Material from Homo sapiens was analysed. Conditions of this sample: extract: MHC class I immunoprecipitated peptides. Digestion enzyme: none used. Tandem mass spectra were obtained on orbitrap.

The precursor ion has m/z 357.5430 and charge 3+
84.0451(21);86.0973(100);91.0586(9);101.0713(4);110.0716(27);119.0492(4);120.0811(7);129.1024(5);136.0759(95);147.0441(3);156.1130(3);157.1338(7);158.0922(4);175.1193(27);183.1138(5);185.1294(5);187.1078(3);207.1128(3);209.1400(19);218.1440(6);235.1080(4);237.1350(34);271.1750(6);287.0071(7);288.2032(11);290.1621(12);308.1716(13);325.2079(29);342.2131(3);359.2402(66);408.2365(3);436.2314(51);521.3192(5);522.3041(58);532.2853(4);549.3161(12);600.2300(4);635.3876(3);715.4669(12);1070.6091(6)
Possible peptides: {"HVAQIYAIR": "99%"}
Calculated monoisotopic mass: 1069.6033 Da | Mass error: +3.6 ppm | Share of listed intensity explained: 86% | Backbone bonds with an ion: 7 of 8 | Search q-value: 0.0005 | Protein: Small ribosomal subunit protein uS9 (RPS16, P62249) | Location: 77-85 | Precursor neutral mass: 1069.607 Da
Marked peaks: y1 at 175.1193, y2 at 288.2032, y3 at 359.2402, y4 at 522.3041, y5 at 635.3876, b2 at 237.1350, b3 at 308.1716, b4 at 436.2314, b5 at 549.3161, y1-NH3 at 158.0922, y2-NH3 at 271.1750, y3-NH3 at 342.2131, b3-H2O at 290.1621, b5-NH3 at 532.2853, a2 at 209.1400, a4 at 408.2365, a5 at 521.3192, p at 1070.6091, int(AI-CO) at 157.1338, int(AI) at 185.1294, int(YA-CO) at 207.1128, int(YA) at 235.1080, imm Q-NH3 at 84.0451, imm L/I at 86.0973, imm Q at 101.0713, imm H at 110.0716, imm Y at 136.0759